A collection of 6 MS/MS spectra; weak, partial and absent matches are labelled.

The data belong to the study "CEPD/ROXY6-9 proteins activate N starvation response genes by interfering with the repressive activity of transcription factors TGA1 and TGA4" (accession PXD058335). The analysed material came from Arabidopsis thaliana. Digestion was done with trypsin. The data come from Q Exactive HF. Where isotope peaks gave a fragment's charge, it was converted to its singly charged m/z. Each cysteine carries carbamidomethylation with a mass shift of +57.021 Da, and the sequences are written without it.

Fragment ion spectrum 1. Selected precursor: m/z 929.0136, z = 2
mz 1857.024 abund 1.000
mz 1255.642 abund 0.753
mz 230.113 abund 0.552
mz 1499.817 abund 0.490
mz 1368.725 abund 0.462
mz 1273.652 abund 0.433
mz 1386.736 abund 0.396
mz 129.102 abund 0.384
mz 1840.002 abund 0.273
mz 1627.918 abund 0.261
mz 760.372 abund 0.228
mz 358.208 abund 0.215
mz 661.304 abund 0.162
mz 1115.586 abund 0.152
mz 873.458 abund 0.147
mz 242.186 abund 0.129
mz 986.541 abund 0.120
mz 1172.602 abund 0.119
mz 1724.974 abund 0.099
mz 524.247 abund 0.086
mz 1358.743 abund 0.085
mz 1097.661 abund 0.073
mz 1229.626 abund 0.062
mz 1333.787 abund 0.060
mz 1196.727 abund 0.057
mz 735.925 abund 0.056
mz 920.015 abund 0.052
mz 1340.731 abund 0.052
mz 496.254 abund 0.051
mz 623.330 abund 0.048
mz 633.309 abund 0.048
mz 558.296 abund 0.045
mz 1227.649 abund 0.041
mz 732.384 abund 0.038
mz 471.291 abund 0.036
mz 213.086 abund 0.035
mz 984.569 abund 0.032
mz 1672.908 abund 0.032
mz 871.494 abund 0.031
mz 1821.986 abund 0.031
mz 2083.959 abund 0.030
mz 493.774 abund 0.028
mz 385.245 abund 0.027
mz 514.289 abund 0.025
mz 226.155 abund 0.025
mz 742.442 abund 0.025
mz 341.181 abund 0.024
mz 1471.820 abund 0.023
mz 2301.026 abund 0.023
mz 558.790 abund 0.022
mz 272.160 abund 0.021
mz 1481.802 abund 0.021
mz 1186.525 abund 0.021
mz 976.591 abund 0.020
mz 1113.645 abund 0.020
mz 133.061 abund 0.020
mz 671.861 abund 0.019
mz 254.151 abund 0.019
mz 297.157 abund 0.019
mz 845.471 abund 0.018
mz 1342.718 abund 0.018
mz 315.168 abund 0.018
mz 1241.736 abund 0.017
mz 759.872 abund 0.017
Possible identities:
#1 ALSDHHVLLEGTLLKPN (moderate, 80%)
#2 ALSDHHVILEGTLLKPN (very weak, 15%)
Mass alone cannot separate the I and L versions.
Annotated peaks, taking the likeliest candidate: 1857.024 = precursor, 1255.642 = b12-H2O, 230.113 = y2, 1499.817 = b14, 1368.725 = b13-H2O, 1273.652 = b12, 1386.736 = b13, 1627.918 = b15, 760.372 = b7, 358.208 = y3, 661.304 = b6, 1115.586 = b10, 873.458 = b8, 242.186 = int(LK), 986.541 = b9, 1172.602 = b11, 1724.974 = b16, 524.247 = b5, 1358.743 = a13, 1097.661 = y10, 1333.787 = y12, 1196.727 = y11, 735.925 = y13^2, 920.015 = precursor-H2O^2, 496.254 = a5, 633.309 = a6, 558.296 = b10^2, 732.384 = a7, 471.291 = y4, 213.086 = y2-NH3, 984.569 = y9, 1672.908 = y15, 871.494 = y8, 493.774 = b9^2, 385.245 = int(GTLL), 226.155 = int(KP), 742.442 = y7, 341.181 = y3-NH3, 1471.820 = a14, 272.160 = b3, 1481.802 = b14-H2O, 133.061 = y1, 254.151 = b3-H2O

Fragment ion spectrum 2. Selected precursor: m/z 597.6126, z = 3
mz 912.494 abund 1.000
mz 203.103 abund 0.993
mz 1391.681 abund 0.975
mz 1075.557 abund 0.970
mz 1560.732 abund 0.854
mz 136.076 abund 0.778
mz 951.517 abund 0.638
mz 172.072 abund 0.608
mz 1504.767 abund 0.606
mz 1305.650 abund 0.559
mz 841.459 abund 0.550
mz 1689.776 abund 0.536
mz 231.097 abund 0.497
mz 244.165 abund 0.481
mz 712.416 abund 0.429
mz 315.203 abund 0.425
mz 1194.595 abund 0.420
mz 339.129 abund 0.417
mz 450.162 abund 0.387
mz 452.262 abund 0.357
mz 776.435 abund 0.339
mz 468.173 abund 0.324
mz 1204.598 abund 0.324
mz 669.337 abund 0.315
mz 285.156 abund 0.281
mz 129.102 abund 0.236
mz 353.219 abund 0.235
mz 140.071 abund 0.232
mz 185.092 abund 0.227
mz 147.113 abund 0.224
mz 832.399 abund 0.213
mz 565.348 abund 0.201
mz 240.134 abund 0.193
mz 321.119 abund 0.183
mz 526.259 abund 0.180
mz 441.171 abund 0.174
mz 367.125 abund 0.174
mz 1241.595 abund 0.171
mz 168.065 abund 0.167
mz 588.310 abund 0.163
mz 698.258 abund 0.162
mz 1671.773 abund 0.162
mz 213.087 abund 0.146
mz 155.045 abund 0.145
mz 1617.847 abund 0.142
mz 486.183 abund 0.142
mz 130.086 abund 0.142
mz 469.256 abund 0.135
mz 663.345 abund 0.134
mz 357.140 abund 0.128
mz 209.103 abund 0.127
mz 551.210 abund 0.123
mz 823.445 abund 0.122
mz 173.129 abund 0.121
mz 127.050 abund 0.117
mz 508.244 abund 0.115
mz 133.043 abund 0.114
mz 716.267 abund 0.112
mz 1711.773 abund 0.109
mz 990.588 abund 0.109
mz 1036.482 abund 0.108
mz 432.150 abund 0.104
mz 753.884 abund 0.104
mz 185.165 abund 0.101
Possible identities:
#1 TED(-18.01)GTTEYAEFLHAPK (moderate, 80%)
#2 something unlisted (very weak, 20%)
Annotated peaks: 912.494 = y8, 203.103 = a2, 1075.557 = y9, 1560.732 = y14, 136.076 = imm(Y), 1305.650 = y11, 841.459 = y7, 1689.776 = y15, 231.097 = b2, 244.165 = y2, 712.416 = y6, 315.203 = y3, 452.262 = y4, 468.173 = b5-H2O, 1204.598 = y10, 129.102 = y1-H2O, 147.113 = y1, 565.348 = y5, 367.125 = b4-H2O, 698.258 = b7-H2O, 1671.773 = y15-H2O, 213.087 = b2-H2O, 155.045 = int(D(-18.01)G), 486.183 = b5, 130.086 = y1-NH3, 469.256 = int(FLHA), 357.140 = int(D(-18.01)GTT), 209.103 = int(HA), 823.445 = y7-H2O, 127.050 = int(D(-18.01)G-CO), 716.267 = b7

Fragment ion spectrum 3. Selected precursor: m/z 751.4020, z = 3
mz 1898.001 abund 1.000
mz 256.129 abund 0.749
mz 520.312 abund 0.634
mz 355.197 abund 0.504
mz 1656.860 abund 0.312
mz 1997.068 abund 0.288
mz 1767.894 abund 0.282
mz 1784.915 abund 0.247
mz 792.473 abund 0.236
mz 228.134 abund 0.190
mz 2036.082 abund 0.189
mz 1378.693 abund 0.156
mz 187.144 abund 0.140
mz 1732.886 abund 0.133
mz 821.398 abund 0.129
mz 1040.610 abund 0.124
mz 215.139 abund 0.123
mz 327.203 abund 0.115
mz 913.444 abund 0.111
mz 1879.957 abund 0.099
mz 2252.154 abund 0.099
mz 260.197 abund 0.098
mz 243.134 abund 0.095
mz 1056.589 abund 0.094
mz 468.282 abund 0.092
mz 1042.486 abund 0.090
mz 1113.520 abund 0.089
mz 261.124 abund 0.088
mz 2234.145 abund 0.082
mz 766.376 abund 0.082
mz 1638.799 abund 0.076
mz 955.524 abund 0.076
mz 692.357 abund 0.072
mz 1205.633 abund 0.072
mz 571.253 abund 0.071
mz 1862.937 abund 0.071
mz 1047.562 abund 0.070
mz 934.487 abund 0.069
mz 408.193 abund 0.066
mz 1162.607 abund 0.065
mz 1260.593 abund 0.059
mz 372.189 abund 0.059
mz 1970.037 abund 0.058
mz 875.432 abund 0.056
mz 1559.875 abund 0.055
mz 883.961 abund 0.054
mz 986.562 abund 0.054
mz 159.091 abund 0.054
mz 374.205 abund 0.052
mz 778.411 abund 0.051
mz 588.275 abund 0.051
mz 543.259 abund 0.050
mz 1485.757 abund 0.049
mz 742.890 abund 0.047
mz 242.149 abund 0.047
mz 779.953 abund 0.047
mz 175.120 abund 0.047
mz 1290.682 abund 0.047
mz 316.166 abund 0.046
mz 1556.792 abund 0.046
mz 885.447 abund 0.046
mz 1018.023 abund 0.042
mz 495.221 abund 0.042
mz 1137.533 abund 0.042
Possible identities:
#1 (+27.99)-NLVLQTAGHKDLLEGDPYLK (strong, 90%)
Modifications: formylation on the N-terminus | Chemical formula: C101H162N26O32 | Cleavages seen: 14 of 19 | Order not shown by the fragments: N1-L2, G8-H9, G15-D16, P17-Y18, L19-K20
Annotated peaks: 1898.001 = y17, 256.129 = b2, 520.312 = y4, 355.197 = b3, 1656.860 = y15, 1997.068 = y18, 1767.894 = y16-NH3, 1784.915 = y16, 228.134 = a2, 1732.886 = b16, 821.398 = y7, 215.139 = int(LE-CO), 327.203 = a3, 260.197 = y2, 243.134 = int(LE), 468.282 = b4, 261.124 = int(PY), 692.357 = y6, 1205.633 = b11, 1047.562 = y9, 934.487 = y8, 1162.607 = y10, 883.961 = y16-H2O^2, 374.205 = int(PYL), 778.411 = y14^2, 742.890 = y13^2, 242.149 = int(LQ), 1290.682 = y11

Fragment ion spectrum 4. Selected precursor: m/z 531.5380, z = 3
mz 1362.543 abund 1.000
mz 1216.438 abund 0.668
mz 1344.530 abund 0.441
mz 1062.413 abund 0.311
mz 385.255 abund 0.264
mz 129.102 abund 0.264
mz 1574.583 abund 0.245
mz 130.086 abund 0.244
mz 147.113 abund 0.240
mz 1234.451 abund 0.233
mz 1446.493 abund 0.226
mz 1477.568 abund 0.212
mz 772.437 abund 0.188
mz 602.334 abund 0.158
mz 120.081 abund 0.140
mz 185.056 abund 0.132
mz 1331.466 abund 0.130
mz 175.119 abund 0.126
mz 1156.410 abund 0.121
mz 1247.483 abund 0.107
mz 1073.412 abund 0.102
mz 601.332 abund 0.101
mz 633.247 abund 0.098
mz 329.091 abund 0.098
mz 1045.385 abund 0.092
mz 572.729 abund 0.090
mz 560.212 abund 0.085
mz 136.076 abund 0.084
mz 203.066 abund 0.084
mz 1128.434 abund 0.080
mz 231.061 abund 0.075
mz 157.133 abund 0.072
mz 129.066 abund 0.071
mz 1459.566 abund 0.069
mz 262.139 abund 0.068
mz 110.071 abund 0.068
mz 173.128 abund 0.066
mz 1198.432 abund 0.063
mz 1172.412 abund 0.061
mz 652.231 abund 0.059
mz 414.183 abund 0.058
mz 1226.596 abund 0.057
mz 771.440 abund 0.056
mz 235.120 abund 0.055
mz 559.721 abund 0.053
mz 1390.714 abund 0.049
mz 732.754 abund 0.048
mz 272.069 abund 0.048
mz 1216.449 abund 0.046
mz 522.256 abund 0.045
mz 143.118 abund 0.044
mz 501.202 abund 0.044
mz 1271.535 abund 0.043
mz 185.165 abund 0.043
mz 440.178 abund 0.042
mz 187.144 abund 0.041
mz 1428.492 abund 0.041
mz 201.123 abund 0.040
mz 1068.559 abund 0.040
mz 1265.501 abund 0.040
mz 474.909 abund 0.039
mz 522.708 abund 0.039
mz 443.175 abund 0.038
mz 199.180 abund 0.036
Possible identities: no peptide assigned

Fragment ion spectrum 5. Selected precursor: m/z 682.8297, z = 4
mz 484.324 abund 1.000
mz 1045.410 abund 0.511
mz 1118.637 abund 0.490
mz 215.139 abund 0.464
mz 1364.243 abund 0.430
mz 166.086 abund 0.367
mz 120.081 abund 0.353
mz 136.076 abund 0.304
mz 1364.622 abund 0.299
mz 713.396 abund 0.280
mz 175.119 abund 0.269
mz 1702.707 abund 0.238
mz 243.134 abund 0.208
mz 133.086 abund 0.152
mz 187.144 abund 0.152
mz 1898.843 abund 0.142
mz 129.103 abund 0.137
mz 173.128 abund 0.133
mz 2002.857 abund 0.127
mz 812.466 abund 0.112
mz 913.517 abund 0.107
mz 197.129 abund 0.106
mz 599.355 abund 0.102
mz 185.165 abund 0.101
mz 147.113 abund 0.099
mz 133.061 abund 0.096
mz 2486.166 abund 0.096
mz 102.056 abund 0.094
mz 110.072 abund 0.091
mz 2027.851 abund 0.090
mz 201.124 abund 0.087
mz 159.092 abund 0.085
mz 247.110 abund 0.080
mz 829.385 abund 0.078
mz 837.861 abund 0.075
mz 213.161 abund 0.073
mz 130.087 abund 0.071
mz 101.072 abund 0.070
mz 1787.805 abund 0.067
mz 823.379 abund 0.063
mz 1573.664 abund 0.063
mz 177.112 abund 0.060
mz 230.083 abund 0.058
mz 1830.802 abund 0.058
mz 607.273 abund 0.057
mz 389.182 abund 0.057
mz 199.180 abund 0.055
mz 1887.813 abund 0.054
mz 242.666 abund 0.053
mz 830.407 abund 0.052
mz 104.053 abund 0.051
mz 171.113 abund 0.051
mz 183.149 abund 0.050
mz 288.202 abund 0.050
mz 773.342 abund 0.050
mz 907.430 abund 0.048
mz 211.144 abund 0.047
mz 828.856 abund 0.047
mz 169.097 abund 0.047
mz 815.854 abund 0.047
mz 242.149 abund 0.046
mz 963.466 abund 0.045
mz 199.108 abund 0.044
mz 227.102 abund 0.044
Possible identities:
#1 LEGDSATIQVYEETAGLTVNDPVLR, carrying a calcium ion in place of two protons (+37.947 Da) at an undetermined site (weak, 40%)
#2 something unlisted (weak, 60%)
Annotated peaks: 484.324 = y4, 215.139 = a2, 136.076 = imm(Y), 713.396 = y6, 175.119 = y1, 1702.707 = b16, 243.134 = b2, 1898.843 = b18-H2O, 812.466 = y7, 913.517 = y8, 599.355 = y5, 2486.166 = y23, 102.056 = imm(E), 101.072 = imm(Q), 242.666 = y4^2, 288.202 = y2, 907.430 = y16^2, 242.149 = int(AGL)

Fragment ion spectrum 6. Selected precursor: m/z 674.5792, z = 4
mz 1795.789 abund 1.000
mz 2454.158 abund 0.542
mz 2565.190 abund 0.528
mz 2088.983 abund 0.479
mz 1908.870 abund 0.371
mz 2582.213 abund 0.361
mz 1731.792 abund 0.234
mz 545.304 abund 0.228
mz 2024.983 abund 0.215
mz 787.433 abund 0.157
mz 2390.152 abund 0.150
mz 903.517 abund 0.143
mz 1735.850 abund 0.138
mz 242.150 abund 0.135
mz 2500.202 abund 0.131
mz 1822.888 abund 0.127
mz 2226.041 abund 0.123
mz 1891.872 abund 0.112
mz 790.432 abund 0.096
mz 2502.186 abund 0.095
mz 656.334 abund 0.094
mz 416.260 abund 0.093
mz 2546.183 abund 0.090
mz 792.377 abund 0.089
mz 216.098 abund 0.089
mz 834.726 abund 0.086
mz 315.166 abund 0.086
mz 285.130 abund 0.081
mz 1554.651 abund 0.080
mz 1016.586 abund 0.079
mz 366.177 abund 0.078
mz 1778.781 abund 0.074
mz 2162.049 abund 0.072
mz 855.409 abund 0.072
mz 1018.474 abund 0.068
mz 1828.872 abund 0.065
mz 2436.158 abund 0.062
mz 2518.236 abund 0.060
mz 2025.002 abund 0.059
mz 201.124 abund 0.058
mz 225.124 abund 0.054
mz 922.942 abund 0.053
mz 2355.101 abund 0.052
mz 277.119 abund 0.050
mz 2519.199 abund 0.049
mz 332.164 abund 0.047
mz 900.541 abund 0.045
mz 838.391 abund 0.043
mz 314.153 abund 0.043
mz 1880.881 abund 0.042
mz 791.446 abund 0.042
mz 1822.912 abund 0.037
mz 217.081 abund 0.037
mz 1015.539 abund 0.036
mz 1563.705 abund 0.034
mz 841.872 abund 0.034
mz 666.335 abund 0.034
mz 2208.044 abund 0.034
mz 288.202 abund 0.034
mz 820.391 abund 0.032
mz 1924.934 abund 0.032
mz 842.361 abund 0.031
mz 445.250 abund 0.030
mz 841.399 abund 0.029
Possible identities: no confident match